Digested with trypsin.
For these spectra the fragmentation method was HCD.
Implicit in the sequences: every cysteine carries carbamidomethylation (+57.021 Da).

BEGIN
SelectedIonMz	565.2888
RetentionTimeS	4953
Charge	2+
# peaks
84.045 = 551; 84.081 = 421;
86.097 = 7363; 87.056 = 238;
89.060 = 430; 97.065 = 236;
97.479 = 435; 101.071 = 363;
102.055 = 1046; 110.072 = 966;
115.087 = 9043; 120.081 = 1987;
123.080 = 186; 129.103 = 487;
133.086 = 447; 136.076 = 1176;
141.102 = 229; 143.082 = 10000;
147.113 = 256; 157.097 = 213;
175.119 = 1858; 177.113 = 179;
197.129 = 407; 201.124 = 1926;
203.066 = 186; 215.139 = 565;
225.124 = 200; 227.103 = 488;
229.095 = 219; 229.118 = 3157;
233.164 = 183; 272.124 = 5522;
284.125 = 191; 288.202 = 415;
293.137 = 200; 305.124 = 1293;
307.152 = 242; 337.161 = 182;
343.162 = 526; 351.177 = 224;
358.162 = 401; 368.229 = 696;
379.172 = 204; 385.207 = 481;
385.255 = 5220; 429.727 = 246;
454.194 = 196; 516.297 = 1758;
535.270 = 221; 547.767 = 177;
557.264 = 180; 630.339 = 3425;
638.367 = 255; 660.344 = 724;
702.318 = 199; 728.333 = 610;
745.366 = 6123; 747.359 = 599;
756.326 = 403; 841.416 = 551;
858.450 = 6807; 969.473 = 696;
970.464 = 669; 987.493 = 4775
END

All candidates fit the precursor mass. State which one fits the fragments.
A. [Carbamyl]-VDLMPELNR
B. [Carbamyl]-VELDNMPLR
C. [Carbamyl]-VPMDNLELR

B
The b and y ion matches total 5 for A, 12 for B and 4 for C.

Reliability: 0.99
Assignments: [(84.05, "immonium E-H2O"), (86.10, "immonium L/I"), (87.06, "immonium N"), (102.06, "immonium E"), (115.09, "a1"), (143.08, "b1"), (175.12, "y1"), (201.12, "internal LD-CO"), (229.12, "internal LD"), (272.12, "b2"), (288.20, "y2"), (343.16, "internal LDN"), (358.16, "internal ELD"), (368.23, "y3-NH3"), (385.21, "b3"), (385.26, "y3"), (429.73, "y7++"), (516.30, "y4"), (630.34, "y5"), (728.33, "y6-NH3"), (745.37, "y6"), (841.42, "y7-NH3"), (858.45, "y7"), (969.47, "y8-H2O"), (970.46, "y8-NH3"), (987.49, "y8")]